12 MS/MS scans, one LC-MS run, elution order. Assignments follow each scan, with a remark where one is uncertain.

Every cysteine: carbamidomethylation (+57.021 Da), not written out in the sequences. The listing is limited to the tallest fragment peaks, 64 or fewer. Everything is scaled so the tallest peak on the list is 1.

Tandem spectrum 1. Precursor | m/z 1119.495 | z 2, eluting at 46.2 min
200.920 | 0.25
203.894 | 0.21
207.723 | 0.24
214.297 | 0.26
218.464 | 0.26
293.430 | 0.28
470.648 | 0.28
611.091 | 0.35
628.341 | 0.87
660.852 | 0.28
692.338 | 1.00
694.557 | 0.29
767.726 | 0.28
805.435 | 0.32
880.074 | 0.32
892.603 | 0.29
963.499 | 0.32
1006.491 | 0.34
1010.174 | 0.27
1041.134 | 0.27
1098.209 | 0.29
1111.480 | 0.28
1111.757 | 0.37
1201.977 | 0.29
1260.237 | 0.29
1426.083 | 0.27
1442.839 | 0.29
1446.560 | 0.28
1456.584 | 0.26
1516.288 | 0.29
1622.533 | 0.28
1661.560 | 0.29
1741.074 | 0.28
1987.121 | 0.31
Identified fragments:
y6-CH4SO	628.34
y6	692.34
y7	805.44
y9	963.50
Possible identities: {"LQDDADTDNTGESALPTM[+15.9949]TAR": "uncertain, 60%"}

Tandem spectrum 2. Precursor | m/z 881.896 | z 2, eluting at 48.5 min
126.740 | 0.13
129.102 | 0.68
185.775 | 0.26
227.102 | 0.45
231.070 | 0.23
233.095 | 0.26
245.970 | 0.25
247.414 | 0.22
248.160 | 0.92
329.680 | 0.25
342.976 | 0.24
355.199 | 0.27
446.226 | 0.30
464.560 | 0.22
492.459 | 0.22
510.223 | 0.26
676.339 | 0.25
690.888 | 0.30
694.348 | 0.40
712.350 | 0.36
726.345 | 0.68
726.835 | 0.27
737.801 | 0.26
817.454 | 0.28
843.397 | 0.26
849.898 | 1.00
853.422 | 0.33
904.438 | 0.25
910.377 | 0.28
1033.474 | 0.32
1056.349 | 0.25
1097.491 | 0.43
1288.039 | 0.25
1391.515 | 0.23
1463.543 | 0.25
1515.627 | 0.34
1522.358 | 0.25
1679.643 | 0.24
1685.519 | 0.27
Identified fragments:
y1-H2O	129.10
y2	248.16
internal PEK	355.20
y4-CH4SO	446.23
y4	510.22
y12-CH4SO++	694.35
internal PEKEDI	712.35
y12++	726.35
parent-CH4SO++	849.90
y7	853.42
b8	910.38
y9	1097.49
b13	1515.63
Possible identities: {"[-17.0265]-QAEPEKEDIMVM[+15.9949]DTK": "probable, 85%"}
PTMs: cyclisation to pyroglutamate on the N-terminus and oxidation on M12
Formula: C73H119N17O29S2
Explained intensity: 48%
Residues the ladder does not order: Q1-E3, P4-K6, E7-D8, I9-V11, M12-D13, T14-K15

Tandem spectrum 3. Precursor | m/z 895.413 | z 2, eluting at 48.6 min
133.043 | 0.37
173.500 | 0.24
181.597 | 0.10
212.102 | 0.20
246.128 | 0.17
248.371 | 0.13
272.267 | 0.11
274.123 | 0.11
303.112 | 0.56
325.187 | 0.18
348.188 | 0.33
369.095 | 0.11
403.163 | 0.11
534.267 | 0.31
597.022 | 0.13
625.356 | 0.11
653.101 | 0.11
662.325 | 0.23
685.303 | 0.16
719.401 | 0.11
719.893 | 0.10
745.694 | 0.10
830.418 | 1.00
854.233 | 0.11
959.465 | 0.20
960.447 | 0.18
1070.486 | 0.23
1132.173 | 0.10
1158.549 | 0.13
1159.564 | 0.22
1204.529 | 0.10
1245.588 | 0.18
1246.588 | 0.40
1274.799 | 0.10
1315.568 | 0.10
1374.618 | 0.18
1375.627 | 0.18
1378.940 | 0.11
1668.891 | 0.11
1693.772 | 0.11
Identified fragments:
C(cam) immonium	133.04
internal CL-CO	246.13
internal CL	274.12
b3	303.11
y3	348.19
internal CLE	403.16
y4	534.27
y6	662.33
b7-H2O	685.30
y8	830.42
y9	959.47
y10-NH3	1070.49
y11	1158.55
y12	1245.59
y13	1374.62
y13 M+1	1375.63
Possible identities: {"AACLESAQEPAGAWSNK": "secure, 99%"}
PTMs: only the fixed ones
Formula: C75H116N22O27S
Explained intensity: 57%
Residues the ladder does not order: A1-C3, A7-Q8, P10-A11, G12-A13, S15-K17

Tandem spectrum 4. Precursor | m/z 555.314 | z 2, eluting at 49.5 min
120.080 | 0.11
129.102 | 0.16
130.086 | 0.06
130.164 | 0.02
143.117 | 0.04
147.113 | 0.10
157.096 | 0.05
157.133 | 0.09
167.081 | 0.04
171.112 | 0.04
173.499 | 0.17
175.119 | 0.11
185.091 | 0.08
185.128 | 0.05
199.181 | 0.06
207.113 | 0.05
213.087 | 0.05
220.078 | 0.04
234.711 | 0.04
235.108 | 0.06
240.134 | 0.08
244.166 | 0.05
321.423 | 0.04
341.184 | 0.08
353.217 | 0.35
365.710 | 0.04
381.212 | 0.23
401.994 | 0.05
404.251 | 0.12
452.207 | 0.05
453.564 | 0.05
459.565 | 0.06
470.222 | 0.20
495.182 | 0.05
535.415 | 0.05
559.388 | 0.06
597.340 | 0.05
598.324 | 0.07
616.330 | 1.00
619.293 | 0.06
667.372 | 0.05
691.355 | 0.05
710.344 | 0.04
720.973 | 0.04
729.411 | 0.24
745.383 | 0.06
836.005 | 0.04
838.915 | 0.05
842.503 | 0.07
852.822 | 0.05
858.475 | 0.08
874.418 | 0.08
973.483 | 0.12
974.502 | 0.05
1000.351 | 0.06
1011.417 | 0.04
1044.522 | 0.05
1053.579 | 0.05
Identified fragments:
y1-H2O	129.10
y1-NH3	130.09
y1	147.11
a3	240.13
internal PDK	341.18
a4	353.22
b4	381.21
y3	404.25
internal PDKE	470.22
y5-H2O	598.32
y5	616.33
y6	729.41
y7	842.50
Possible identities: {"[-17.0265]-QGVLLPDKEK": "secure, 99%"}
PTMs: cyclisation to pyroglutamate on the N-terminus
Formula: C50H84N12O16
Explained intensity: 51%
Residues the ladder does not order: Q1-V3, P6-D7, K8-E9

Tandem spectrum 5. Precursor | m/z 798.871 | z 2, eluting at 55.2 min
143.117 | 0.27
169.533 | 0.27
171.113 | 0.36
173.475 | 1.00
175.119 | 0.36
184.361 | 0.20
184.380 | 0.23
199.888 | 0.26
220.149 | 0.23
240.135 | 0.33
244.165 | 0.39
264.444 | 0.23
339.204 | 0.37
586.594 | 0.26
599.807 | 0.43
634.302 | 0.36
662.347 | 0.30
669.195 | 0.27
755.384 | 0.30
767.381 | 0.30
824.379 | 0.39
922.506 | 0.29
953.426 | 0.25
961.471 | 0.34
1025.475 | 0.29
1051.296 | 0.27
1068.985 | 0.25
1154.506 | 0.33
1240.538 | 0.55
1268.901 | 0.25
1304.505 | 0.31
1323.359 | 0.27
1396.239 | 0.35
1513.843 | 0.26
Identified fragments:
a2	143.12
b2	171.11
y1	175.12
b3-H2O	240.14
b4-H2O	339.20
y7	824.38
y8	953.43
y11	1240.54
Possible identities: {"GLSVSEAECTAM[+15.9949]GLR": "probable, 90%"}
PTMs: oxidation on M12
Formula: C63H109N19O25S2
Explained intensity: 26%
Residues the ladder does not order: G1-L2, S3-V4, S5-A7, C9-L14

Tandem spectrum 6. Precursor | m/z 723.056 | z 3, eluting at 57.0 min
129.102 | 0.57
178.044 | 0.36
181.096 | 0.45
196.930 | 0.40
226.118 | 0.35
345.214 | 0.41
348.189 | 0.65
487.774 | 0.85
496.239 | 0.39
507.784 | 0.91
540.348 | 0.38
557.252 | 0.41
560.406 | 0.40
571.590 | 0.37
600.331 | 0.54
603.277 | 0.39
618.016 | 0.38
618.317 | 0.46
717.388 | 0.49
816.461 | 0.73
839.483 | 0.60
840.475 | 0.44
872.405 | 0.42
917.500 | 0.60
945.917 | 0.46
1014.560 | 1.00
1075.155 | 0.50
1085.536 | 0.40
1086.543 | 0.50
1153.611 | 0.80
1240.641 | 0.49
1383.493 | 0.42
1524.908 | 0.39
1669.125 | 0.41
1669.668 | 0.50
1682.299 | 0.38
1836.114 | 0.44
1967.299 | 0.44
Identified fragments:
y1-H2O	129.10
y4	348.19
y10++	507.78
y7	717.39
y8	816.46
b8	839.48
y9	917.50
y10	1014.56
b12	1153.61
Possible identities: {"AKGPVCLLAGGEPTVQLQGSGK": "probable, 90%"}
PTMs: only the fixed ones
Formula: C93H159N27O30S
Explained intensity: 33%
Residues the ladder does not order: A1-L8, A9-E12, Q16-Q18, G19-K22

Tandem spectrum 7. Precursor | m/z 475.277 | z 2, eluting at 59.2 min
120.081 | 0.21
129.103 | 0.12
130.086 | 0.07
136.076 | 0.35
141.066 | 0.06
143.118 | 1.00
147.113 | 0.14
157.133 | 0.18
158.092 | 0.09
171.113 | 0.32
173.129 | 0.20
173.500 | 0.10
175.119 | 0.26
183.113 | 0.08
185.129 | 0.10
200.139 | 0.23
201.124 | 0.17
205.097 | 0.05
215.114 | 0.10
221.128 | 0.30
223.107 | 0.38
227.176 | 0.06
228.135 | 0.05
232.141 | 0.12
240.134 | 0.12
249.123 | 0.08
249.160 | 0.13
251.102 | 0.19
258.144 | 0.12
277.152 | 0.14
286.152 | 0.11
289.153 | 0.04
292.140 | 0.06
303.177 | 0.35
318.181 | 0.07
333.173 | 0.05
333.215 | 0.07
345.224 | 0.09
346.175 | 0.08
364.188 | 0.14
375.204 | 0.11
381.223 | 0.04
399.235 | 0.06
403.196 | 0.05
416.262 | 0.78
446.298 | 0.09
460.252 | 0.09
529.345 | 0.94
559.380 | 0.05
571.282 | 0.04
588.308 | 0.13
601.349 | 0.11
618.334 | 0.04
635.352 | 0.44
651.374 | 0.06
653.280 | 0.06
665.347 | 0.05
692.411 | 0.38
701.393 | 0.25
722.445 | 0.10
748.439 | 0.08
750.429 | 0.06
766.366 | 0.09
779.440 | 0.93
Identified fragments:
Y immonium	136.08
a2	143.12
internal LA-CO	157.13
y1-NH3	158.09
b2	171.11
internal LS-CO	173.13
y1	175.12
internal LS-H2O	183.11
internal LA	185.13
internal LS	201.12
y2-NH3	215.11
internal SY-CO	223.11
internal LL	227.18
y2	232.14
b3-H2O	240.13
internal YL-CO	249.16
internal SY	251.10
b3	258.14
internal YL	277.15
y3-NH3	286.15
y3	303.18
internal LSY-H2O	346.18
internal LSY	364.19
y7-H2O++	381.22
y4-NH3	399.24
b4-H2O	403.20
y4	416.26
y5	529.35
y6	692.41
y7	779.44
Possible identities: {"GLSYLLAGR": "secure, 99%"}
PTMs: none
Formula: C43H72N12O12
Explained intensity: 68%
Residues the ladder does not order: G1-L2
Probable co-eluting peptide: NLYIISVK, charge 2, m/z 475.29; its peaks: y1 147.11, b2 228.14, y3 333.22, y4 446.30, y5 559.38, y6 722.45

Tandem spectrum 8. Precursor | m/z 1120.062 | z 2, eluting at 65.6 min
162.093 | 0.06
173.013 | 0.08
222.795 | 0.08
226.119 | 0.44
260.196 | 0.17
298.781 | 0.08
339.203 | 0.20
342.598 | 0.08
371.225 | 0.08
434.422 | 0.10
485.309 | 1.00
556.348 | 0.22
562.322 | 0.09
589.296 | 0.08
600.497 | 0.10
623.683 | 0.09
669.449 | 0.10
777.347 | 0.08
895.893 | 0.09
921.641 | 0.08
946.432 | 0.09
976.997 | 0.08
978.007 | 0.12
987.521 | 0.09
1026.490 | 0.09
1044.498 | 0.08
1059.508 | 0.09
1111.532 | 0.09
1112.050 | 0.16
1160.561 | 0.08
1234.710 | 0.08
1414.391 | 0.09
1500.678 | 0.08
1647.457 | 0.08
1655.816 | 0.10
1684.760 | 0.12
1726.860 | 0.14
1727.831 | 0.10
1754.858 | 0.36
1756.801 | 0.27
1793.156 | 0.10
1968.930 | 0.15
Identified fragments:
y2	260.20
internal PQI	339.20
y3-NH3	371.23
y4	485.31
y5	556.35
b13-NH3++	777.35
b8	946.43
b9	1059.51
parent-NH3++	1111.53
b10	1160.56
Possible identities: {"GNDQVRFELTCYSLAPQIK": "probable, 90%"}
PTMs: only the fixed ones
Formula: C98H155N27O31S
Explained intensity: 36%
Residues the ladder does not order: G1-E8, C11-L14, P16-Q17, I18-K19

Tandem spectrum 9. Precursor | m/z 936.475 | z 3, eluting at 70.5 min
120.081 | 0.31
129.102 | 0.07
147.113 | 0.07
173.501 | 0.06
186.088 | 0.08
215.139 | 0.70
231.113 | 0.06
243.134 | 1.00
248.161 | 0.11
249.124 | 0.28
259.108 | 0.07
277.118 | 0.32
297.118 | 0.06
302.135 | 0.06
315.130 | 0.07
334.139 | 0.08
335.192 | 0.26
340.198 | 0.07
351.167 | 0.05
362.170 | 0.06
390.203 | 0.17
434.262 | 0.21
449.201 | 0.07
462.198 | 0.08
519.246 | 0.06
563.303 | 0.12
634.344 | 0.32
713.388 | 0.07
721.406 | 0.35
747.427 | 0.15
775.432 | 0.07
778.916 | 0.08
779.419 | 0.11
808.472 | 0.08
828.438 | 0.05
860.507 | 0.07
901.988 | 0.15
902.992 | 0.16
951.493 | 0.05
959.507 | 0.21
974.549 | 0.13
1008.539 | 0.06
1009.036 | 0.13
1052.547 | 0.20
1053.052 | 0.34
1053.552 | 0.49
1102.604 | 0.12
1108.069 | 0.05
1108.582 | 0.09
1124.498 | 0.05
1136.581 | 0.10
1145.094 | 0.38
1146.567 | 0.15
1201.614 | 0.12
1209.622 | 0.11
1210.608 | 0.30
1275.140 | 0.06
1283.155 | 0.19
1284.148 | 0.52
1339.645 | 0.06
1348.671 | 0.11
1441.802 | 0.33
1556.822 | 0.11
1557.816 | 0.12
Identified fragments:
F immonium	120.08
y1-H2O	129.10
y1	147.11
internal GQ	186.09
a2	215.14
b2	243.13
y2	248.16
internal EF-CO	249.12
internal EF-H2O	259.11
internal EF	277.12
internal EGQ-H2O	297.12
internal SVD	302.14
internal EGQ	315.13
internal FEG	334.14
y3	335.19
internal PNK	340.20
internal VDF	362.17
b3	390.20
y4	434.26
internal SVDF	449.20
internal FEGQ	462.20
b4	519.25
y5	563.30
y6	634.34
y13++	721.41
y7	747.43
y14++	778.92
y14++ M+1	779.42
y8	860.51
y16++	901.99
y17++	959.51
y9	974.55
y18++	1009.04
y19++	1052.55
y19++ M+1	1053.05
y19++ M+2	1053.55
y10	1102.60
y20-NH3++	1108.07
y21-NH3++	1136.58
y21++	1145.09
y22++	1209.62
y23++	1283.16
y13	1441.80
y14	1556.82
y14 M+1	1557.82
Possible identities: {"IEFEGQSVDFVDPNKQNLIAEVSTK": "secure, 99%"}
PTMs: none
Formula: C124H195N31O43
Explained intensity: 80%
Residues the ladder does not order: I1-E2, G5-Q6, F10-V11, P13-K15

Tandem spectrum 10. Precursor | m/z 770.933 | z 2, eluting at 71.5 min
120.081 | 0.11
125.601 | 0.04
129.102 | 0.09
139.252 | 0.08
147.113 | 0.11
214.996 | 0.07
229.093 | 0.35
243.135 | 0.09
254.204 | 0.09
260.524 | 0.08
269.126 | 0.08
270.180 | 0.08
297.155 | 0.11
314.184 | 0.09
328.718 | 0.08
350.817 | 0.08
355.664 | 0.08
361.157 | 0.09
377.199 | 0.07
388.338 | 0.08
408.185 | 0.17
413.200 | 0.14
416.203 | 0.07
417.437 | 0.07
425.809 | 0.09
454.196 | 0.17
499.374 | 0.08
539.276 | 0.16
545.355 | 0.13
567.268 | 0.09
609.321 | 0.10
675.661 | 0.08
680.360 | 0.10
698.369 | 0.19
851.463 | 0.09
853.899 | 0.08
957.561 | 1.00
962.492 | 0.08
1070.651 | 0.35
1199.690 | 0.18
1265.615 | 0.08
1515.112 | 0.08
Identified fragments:
y1-H2O	129.10
y1	147.11
b3	229.09
internal LE	243.14
internal PLSD	413.20
b5-NH3	454.20
y9	957.56
y10	1070.65
y11	1199.69
Possible identities: {"GGNLELPLSDTLAIK": "probable, 90%"}
PTMs: none
Formula: C68H117N17O23
Explained intensity: 45%
Residues the ladder does not order: G1-N3, P7-I14

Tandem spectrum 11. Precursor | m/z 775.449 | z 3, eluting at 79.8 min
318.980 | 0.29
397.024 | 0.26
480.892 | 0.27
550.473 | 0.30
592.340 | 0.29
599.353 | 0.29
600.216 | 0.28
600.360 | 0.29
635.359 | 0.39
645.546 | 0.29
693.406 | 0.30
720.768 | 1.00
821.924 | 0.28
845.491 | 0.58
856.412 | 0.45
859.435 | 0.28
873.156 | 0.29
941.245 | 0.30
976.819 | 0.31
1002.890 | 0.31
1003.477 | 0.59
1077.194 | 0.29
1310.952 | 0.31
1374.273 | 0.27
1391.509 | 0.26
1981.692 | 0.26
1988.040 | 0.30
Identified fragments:
b11++	592.34
y7	599.35
b6	635.36
b8	845.49
Possible identities: {"[-17.0265]-QNKPAIPLPQILGLTASPGVGAAK": "uncertain, 60%"}

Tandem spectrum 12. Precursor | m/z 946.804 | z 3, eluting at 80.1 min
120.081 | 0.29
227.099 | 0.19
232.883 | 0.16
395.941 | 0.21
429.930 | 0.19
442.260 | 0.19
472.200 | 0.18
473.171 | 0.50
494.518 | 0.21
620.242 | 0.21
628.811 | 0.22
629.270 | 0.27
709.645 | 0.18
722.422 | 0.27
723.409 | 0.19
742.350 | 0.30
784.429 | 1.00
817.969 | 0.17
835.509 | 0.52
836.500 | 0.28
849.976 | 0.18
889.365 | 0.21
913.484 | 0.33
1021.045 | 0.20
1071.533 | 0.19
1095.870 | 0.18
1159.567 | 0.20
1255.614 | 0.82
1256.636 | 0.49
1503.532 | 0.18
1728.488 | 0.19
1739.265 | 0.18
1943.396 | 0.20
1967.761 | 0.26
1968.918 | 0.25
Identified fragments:
F immonium	120.08
internal PSSAE	472.20
internal PEMD	473.17
internal PEMDF	620.24
b8	722.42
y7	784.43
b9	835.51
y8	913.48
y10	1071.53
y12	1255.61
Possible identities: {"ALAGPLQAIPEMDFEPSSAEPLGNVER": "uncertain, 60%"}

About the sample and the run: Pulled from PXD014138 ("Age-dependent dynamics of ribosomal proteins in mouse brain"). This one is from Mus musculus. The study examines how ribosomal protein composition changes with age in mouse brain tissues (cerebellum, hippocampus, cortex) compared with liver. Monosomes and polysomes were isolated at juvenile, young adult and mature adult ages and their proteins quantified by LC-MS/MS. Only one run is present, which appears to be a spectral library acquisition. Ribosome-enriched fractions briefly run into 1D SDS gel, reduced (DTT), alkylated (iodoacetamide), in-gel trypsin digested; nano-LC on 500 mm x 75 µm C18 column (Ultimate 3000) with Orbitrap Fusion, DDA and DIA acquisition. Sample details: strain: CD-1 IGS. The digest was prepared with trypsin. Run on Orbitrap Fusion.